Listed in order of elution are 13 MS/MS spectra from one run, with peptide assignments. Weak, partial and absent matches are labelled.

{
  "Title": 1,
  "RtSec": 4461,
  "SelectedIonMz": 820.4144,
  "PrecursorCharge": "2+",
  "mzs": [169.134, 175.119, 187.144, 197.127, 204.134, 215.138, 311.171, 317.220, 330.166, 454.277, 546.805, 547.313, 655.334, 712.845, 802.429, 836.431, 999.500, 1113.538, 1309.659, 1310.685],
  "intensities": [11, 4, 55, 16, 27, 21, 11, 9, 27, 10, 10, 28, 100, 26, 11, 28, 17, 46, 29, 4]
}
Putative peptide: TLDPVNYSGTHHIGK selected as M+1, probability 0.99
Chemical formula: C72H111N21O23
Order taken from the database: T1-L2, P4-V5, S8-H11, G14-K15
Peak identities: a2 (187.14) | b2-H2O (197.13) | y2 (204.13) | b2 (215.14) | internal-PVN (311.17) | y3 (317.22) | b3 (330.17) | y4 (454.28) | y12(2+) (655.33) | y13(2+) (712.85) | y8 (836.43) | y9 (999.50) | y10 (1113.54) | y12 (1309.66)

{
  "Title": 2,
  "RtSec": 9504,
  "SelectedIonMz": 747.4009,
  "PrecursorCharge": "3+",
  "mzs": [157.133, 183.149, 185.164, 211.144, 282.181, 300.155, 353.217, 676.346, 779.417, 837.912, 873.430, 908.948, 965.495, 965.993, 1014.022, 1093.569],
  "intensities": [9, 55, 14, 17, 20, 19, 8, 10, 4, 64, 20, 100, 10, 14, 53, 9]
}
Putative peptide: IVPIAAPTEEERAQPYLWR selected as M+1, probability 0.90
Chemical formula: C103H159N27O29
Order taken from the database: I1-V2, P7-R19
Peak identities: internal-PI-CO (183.15) | a2 (185.16) | internal-PI (211.14) | internal-PIA (282.18) | internal-PIAA (353.22) | y17(3+) (676.35) | y13(2+) (837.91) | y14(2+) (873.43) | y15(2+) (908.95) | y16(2+) (965.50) | y16(2+) M+1 (965.99) | y17(2+) (1014.02)

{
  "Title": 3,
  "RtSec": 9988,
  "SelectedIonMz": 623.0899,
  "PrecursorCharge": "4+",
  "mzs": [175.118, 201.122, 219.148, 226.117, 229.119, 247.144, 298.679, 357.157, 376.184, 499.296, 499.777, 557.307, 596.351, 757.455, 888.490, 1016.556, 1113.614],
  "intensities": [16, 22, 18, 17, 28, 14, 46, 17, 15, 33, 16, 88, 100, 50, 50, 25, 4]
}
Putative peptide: VEFVASSKDPVKVQMFVPPLNR selected as M+2, probability 0.55 or VEFVASSKDPVKVQ[Deamidated]MFVPPLNR selected as M+1, probability 0.05
Peak identities under the best match: y1 (175.12) | a2 (201.12) | internal-FV-CO (219.15) | b2 (229.12) | internal-FV (247.14) | y5(2+) (298.68) | b3 (376.18) | y4 (499.30) | y5 (596.35)

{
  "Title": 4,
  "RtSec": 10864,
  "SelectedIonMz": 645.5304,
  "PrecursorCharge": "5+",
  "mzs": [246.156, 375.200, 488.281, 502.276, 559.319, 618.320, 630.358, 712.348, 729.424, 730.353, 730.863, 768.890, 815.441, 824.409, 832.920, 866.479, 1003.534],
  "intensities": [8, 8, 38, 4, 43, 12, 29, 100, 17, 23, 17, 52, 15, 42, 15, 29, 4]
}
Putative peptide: IGVEGPYKVC[Carbamidomethyl]LNEVQIGMTMHHAGIELAR selected as M+1, probability 0.85
Chemical formula: C140H228N40O41S3
Order taken from the database: I1-V14, G17-M18, T19-M20, A23-I25, E26-L27, A28-R29
Peak identities: y2 (246.16) | y4 (488.28) | y9(2+) (502.28) | y11(2+) (618.32) | y13(2+) (712.35) | y7 (729.42) | y14(2+) (768.89) | y15-NH3(2+) (824.41) | y15(2+) (832.92) | y8 (866.48) | y9 (1003.53)

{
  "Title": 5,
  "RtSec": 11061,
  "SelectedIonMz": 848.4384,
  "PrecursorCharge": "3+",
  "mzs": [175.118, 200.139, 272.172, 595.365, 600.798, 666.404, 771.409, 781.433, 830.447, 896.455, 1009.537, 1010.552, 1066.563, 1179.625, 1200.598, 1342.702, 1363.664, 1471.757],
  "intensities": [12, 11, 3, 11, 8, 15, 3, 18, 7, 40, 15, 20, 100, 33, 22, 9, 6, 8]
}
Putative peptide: NKGVQMLNSVEYLGIDDAGLHIR selected as M+1, probability 0.98
Chemical formula: C110H180N32O35S
Order taken from the database: N1-L7, N8-V10, G19-I22
Peak identities: y1 (175.12) | a3 (272.17) | y5 (595.37) | b11(2+) (600.80) | y6 (666.40) | b7 (771.41) | y7 (781.43) | y8 (896.46) | y9 (1009.54) | y10 (1066.56) | b11 (1200.60) | y12 (1342.70) | b12 (1363.66) | y13 (1471.76)

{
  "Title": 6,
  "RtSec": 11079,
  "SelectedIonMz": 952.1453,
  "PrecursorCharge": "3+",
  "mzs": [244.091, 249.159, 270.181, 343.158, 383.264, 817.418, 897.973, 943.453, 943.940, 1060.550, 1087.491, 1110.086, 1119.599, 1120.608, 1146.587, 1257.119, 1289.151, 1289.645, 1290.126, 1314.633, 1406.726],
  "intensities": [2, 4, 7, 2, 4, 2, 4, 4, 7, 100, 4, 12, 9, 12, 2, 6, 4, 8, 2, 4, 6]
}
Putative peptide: YLDDGAVPIDNNQVENQIRPWALGR selected as M+1, probability 0.60
Peak identities: internal-EN (244.09) | a2 (249.16) | y15(2+) (897.97) | y18(2+) (1060.55) | y19(2+) (1110.09) | y23(2+) (1289.15) | y23(2+) M+1 (1289.65)

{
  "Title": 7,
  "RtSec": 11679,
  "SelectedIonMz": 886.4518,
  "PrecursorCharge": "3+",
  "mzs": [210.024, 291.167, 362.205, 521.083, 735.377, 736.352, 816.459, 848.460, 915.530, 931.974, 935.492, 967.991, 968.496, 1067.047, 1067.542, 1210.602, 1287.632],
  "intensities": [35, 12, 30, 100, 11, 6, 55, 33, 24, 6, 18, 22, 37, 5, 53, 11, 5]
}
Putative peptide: AGLDHIQISFQASDEQVNNLLAGSK selected as M+2, probability 0.90
Chemical formula: C114H183N33O40
Order taken from the database: A1-Q7, F10-Q11, A12-S13, D14-Q16, N18-L21, G23-K25
Peak identities: y3 (291.17) | y4 (362.21) | b7 (735.38) | y8 (816.46) | b8 (848.46) | y9 (915.53) | b9 (935.49) | b11 (1210.60) | y12 (1287.63)

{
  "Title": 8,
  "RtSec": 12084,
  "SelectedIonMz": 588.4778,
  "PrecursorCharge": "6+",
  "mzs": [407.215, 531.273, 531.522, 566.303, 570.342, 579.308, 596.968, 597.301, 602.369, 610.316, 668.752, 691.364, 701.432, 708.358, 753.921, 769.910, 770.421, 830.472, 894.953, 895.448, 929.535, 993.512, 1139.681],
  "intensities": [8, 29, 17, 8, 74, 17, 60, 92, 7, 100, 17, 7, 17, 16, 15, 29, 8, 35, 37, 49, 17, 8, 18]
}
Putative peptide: ALKRPENFVGMHFFNPVHMMPLVEVIRGEK selected as M+3, probability 0.40 or ALKRPEN[Deamidated]FVGMHFFNPVHMMPLVEVIRGEK selected as M+2, probability 0.10 or ALKRPENFVGMHFFN[Deamidated]PVHMMPLVEVIRGEK selected as M+2, probability 0.05
Peak identities under the best match: y10(2+) (570.34) | b15(3+) (596.97) | b15(3+) M+1 (597.30) | y5 (602.37) | y6 (701.43) | y13(2+) (769.91) | y7 (830.47) | b15(2+) (894.95) | b15(2+) M+1 (895.45) | y8 (929.54) | y10 (1139.68)

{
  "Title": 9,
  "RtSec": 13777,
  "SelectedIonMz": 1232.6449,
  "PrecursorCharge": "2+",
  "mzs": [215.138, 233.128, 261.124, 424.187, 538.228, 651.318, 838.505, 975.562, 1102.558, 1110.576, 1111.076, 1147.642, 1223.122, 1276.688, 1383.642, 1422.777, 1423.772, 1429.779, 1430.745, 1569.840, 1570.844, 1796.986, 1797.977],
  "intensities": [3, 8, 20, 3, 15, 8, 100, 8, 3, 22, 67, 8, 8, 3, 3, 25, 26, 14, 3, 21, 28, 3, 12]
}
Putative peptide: ELPYYNLFFQTAHPPALELAK selected as M+2, probability 0.90
Chemical formula: C119H172N26O31
Order taken from the database: E1-L2, P3-Y5, N6-L7, F9-Q10, T11-A12, P14-K21
Peak identities: a2 (215.14) | internal-PY-CO (233.13) | internal-PY (261.12) | internal-PYY (424.19) | internal-PYYN (538.23) | internal-PYYNL (651.32) | y8 (838.51) | y9 (975.56) | y19(2+) (1110.58) | y19(2+) M+1 (1111.08) | y11 (1147.64) | p-NH3(2+) (1223.12) | y13 (1422.78) | y13 M+1 (1423.77) | y14 (1569.84) | y14 M+1 (1570.84) | y16 (1796.99) | y16 M+1 (1797.98)

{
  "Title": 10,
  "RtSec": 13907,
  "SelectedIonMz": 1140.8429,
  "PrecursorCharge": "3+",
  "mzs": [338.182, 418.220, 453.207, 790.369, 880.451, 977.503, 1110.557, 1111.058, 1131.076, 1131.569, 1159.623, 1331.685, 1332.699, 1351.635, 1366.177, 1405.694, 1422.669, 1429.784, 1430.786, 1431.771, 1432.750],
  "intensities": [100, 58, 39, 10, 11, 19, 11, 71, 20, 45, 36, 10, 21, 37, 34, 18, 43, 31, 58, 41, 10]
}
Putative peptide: FIENGGPNGGDGGDGGSVYM[Oxidation]VADENLNTLVDYR selected as M+2, probability 0.40 or FIEN[Deamidated]GGPNGGDGGDGGSVYM[Oxidation]VADENLNTLVDYR selected as M+1, probability 0.10 or FIENGGPN[Deamidated]GGDGGDGGSVYM[Oxidation]VADENLNTLVDYR selected as M+1, probability 0.10
Peak identities under the best match: y2 (338.18) | y3 (453.21) | y7 (880.45) | y11 (1351.64) | y12 (1422.67)

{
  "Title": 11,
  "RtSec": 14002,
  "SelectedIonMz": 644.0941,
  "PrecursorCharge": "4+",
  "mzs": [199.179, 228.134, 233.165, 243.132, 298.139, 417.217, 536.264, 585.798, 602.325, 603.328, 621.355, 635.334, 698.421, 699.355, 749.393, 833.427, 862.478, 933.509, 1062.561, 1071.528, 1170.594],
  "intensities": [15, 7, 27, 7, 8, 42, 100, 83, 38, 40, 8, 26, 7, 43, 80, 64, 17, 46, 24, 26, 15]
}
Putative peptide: VVHHPADLSDVVQIEALFNLAER selected as M+1, probability 0.90
Chemical formula: C115H182N32O35
Order taken from the database: V1-D10, N19-R23
Peak identities: b4-H2O(2+) (228.13) | internal-IE (243.13) | b10(2+) (536.26) | b11(2+) (585.80) | y5 (602.33) | y5 M+1 (603.33) | b12(2+) (635.33) | b13(2+) (699.36) | y6 (749.39) | y7 (862.48) | y8 (933.51) | y9 (1062.56) | b10 (1071.53) | b11 (1170.59)

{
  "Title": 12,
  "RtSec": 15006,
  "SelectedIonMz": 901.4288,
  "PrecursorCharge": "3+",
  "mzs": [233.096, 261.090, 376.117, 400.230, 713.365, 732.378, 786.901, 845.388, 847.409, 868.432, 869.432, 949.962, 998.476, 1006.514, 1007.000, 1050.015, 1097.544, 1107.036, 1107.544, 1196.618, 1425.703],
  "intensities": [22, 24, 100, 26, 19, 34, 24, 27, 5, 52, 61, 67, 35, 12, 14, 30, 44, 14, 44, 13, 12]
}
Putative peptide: MEDLNSLYYFTQVVEHGGFAPAGR selected as M+1, probability 0.98
Chemical formula: C122H177N31O37S
Order taken from the database: M1-E2, T11-Q12, G17-A20, P21-R24
Peak identities: a2 (233.10) | b2 (261.09) | b3 (376.12) | y4 (400.23) | y14(2+) (713.37) | y8 (732.38) | y15(2+) (786.90) | y16(2+) (868.43) | y9 (869.43) | y17(2+) (949.96) | y10 (998.48) | y18(2+) (1006.51) | y19(2+) (1050.02) | y11 (1097.54) | y20(2+) (1107.04) | y20(2+) M+1 (1107.54) | y12 (1196.62) | y14 (1425.70)

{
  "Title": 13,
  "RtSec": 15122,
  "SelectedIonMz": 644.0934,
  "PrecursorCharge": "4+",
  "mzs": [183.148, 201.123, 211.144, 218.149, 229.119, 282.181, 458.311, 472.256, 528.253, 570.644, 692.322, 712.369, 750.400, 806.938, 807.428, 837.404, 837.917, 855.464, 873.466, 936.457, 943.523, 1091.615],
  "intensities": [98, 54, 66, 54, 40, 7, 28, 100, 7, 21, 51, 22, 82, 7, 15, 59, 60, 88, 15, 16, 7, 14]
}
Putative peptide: VETFSQVAPLGGFFFEGALKLDAK selected as M+2, probability 0.90
Chemical formula: C122H183N27O34
Order taken from the database: V1-E2, T3-Q6, V7-A8, G11-F14, F15-D22, A23-K24
Peak identities: internal-PL-CO (183.15) | a2 (201.12) | internal-PL (211.14) | y2 (218.15) | b2 (229.12) | internal-APL (282.18) | internal-PLGGF (472.26) | y16(3+) (570.64) | b6 (692.32) | y14(2+) (750.40) | y15(2+) (806.94) | y16(2+) (855.46) | y10 (1091.62)

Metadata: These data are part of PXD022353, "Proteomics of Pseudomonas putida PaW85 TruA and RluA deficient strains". The sample material stems from Pseudomonas putida KT2440. The sample: strain: PaW85 (KT2440 isogenic); material: whole cells; genotype: wild type; medium: M9 glucose + casamino acids; time: mid-log phase. Enzyme used for proteolysis: trypsin. Measurements were performed with LTQ Orbitrap XL as the instrument.